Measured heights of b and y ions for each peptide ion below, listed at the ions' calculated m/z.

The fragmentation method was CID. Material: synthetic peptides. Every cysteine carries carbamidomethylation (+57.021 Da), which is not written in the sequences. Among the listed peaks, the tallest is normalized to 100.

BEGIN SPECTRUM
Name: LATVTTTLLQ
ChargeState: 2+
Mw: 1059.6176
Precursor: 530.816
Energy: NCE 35
{185.128, 4} b2,{260.160, 32} y2,{286.176, 12} b3,{373.245, 17} y3,{385.245, 26} b4,{474.292, 100} y4
{486.292, 30} b5,{575.340, 33} y5,{587.340, 65} b6,{676.388, 45} y6,{688.388, 12} b7,{775.456, 13} y7
{801.472, 26} b8,{876.504, 6} y8,{914.556, 60} b9
END SPECTRUM

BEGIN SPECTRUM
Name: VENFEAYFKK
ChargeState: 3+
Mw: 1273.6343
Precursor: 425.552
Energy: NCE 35
{229.118, 11} b2,{293.173, 3} y4(2+),{328.692, 10} y5(2+),{466.747, 7} y7(2+),{490.230, 2} b4,{523.769, 100} y8(2+)
{585.340, 4} y4,{588.290, 69} y9(2+),{619.272, 3} b5,{656.377, 5} y5,{690.309, 2} b6,{785.419, 3} y6
END SPECTRUM

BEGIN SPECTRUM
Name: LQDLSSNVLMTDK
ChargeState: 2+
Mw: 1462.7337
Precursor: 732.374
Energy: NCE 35
{242.150, 13} b2,{262.140, 3} y2,{357.177, 26} b3,{363.187, 18} y3,{470.261, 14} b4,{494.228, 37} y4
{497.747, 1} y9(2+),{557.293, 8} b5,{607.312, 27} y5,{644.325, 3} b6,{675.832, 22} y12(2+),{706.380, 9} y6
{758.368, 2} b7,{820.423, 10} y7,{857.436, 10} b8,{907.455, 40} y8,{970.520, 19} b9,{994.487, 78} y9
{1101.561, 16} b10,{1107.571, 22} y10,{1202.609, 4} b11,{1222.598, 100} y11,{1317.635, 5} b12
END SPECTRUM

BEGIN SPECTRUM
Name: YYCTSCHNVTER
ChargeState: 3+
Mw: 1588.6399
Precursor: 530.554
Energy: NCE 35
{327.134, 9} b2,{378.193, 1} y6(2+),{405.209, 3} y3,{458.209, 2} y7(2+),{487.165, 5} b3,{501.725, 4} y8(2+)
{504.278, 1} y4,{543.692, 2} b8(2+),{552.249, 11} y9(2+),{593.226, 1} b9(2+),{618.321, 2} y5,{632.264, 100} y10(2+)
{713.796, 18} y11(2+)
END SPECTRUM

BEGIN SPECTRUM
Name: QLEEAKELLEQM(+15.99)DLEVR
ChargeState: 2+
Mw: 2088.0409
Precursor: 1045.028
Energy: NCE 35
{403.230, 7} y3,{471.251, 1} b8(2+),{500.235, 3} b4,{516.314, 31} y4,{571.272, 4} b5,{631.341, 7} y5
{699.367, 4} b6,{759.895, 8} y12(2+),{778.376, 11} y6,{795.414, 15} y13(2+),{828.410, 6} b7,{843.916, 6} b14(2+)
{859.935, 11} y14(2+),{906.435, 32} y7,{908.438, 3} b15(2+),{924.456, 23} y15(2+),{941.494, 7} b8,{980.998, 6} y16(2+)
{1035.478, 100} y8,{1054.578, 4} b9,{1148.562, 31} y9,{1183.620, 8} b10,{1261.646, 25} y10,{1311.679, 4} b11
{1390.688, 30} y11,{1458.714, 3} b12,{1518.783, 11} y12,{1573.741, 8} b13,{1589.820, 8} y13,{1686.825, 1} b14
{1718.863, 3} y14,{1815.868, 4} b15,{1914.937, 4} b16
END SPECTRUM

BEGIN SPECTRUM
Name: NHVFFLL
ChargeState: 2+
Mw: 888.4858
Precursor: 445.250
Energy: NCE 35
{132.102, 11} y1,{245.186, 8} y2,{379.703, 34} b6(2+),{392.254, 3} y3,{498.246, 6} b4,{645.314, 17} b5
{758.398, 100} b6
END SPECTRUM

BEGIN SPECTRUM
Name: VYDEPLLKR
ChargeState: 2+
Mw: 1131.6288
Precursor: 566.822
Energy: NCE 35
{175.119, 10} y1,{263.139, 26} b2,{303.214, 12} y2,{313.721, 11} y5(2+),{378.166, 37} b3,{416.298, 10} y3
{435.756, 44} y7(2+),{479.766, 14} b8(2+),{507.209, 24} b4,{517.287, 81} y8(2+),{529.382, 10} y4,{604.261, 4} b5
{626.435, 100} y5,{717.345, 3} b6,{755.477, 46} y6,{830.429, 5} b7,{870.504, 85} y7,{958.524, 6} b8
{1033.568, 7} y8
END SPECTRUM

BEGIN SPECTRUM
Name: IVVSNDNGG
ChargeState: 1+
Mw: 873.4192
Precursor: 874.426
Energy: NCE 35
{312.228, 3} b3,{362.131, 2} y4,{399.260, 4} b4,{476.174, 17} y5,{513.303, 11} b5,{563.206, 100} y6
{628.330, 41} b6,{662.274, 89} y7,{742.373, 37} b7,{761.342, 7} y8,{799.394, 28} b8
END SPECTRUM